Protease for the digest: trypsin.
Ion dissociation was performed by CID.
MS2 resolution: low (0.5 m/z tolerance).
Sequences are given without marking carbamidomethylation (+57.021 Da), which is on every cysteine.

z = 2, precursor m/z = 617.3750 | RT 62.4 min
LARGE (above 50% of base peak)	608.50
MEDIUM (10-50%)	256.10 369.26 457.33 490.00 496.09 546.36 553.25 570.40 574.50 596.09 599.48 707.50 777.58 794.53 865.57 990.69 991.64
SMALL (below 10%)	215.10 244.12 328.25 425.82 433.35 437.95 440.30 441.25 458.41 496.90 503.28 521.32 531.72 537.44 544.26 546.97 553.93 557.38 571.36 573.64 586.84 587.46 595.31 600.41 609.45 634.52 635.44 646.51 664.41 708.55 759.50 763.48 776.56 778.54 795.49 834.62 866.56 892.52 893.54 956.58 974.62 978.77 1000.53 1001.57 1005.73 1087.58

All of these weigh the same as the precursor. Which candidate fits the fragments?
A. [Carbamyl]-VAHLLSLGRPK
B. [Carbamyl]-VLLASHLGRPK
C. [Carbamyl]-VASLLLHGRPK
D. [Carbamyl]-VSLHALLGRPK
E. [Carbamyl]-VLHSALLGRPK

Answer: B
Per candidate, the matched b and y ions number 11 for A, 20 for B, 10 for C, 12 for D and 14 for E.

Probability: 90%
Explained peaks: 244.12 y2, 457.33 y4, 570.40 y5, 707.50 y6, 794.53 y7, 865.57 y8, 433.35 y8^2+, 978.77 y9, 490.00 y9^2+, 546.36 y10^2+, 256.10 b2, 369.26 b3, 664.41 b6, 777.58 b7, 834.62 b8, 990.69 b9, 496.09 b9^2+, 776.56 y7-18, 646.51 b6-18, 759.50 b7-18, 608.50 precursor-18^2+, 458.41 y4 13C, 571.36 y5 13C, 708.55 y6 13C, 778.54 b7 13C, 795.49 y7 13C, 866.56 y8 13C